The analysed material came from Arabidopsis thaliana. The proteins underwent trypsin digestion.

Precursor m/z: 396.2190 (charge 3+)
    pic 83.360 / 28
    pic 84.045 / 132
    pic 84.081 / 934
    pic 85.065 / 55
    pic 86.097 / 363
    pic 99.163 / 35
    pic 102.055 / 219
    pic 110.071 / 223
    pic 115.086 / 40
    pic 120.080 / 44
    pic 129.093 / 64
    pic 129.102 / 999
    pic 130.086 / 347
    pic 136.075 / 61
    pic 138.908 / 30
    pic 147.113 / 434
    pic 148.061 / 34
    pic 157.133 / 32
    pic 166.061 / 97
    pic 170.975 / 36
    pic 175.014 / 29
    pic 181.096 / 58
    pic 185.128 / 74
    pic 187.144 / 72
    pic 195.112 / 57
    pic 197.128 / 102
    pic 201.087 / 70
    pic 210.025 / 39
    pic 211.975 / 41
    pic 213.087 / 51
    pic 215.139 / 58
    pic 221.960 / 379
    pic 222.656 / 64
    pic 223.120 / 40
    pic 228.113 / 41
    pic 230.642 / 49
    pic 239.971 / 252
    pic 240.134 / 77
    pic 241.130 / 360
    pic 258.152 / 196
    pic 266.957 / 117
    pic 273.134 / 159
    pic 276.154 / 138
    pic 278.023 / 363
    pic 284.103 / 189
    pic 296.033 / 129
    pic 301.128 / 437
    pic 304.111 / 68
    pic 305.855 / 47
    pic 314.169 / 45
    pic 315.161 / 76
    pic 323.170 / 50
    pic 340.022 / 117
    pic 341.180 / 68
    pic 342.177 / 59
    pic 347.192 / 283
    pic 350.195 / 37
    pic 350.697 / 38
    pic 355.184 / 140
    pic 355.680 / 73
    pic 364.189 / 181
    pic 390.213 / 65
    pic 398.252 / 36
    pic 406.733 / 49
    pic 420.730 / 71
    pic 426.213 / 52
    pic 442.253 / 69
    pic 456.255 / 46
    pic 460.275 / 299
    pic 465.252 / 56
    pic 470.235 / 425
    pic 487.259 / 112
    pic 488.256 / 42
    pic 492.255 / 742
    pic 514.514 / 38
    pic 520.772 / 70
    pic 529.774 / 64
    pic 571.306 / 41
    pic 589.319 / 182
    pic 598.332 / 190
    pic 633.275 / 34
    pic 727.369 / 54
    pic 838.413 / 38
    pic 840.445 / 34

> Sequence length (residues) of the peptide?
10 residues in total.

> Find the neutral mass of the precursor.
Applying (m/z − 1.00728) × 3 yields 1185.635 Da.

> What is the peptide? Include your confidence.
TRPDKELAEK
Confidence: 0.99

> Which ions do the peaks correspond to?
imm E-H2O at 84.045, imm K-NH3 at 84.081, imm L/I at 86.097, imm E at 102.055, y1-H2O at 129.102, y1-NH3 at 130.086, y1 at 147.113, y4^2 at 230.642, b2-NH3 at 241.130, b2 at 258.152, y2 at 276.154, internal ELA at 314.169, internal PDK at 341.180, y3 at 347.192, y6-NH3^2 at 350.697, b6-H2O^2 at 355.184, b6-NH3^2 at 355.680, b6^2 at 364.189, precursor-H2O^3 at 390.213, b7^2 at 420.730, b8^2 at 456.255, y4 at 460.275, y8^2 at 465.252, b4 at 470.235, b9^2 at 520.772, y5-H2O at 571.306, y5 at 589.319, b5 at 598.332, b6 at 727.369, b7 at 840.445

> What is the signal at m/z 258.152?
Ion: b2. m/z: 258.152. Corresponds to the first 2 residues (TR), charge 1+.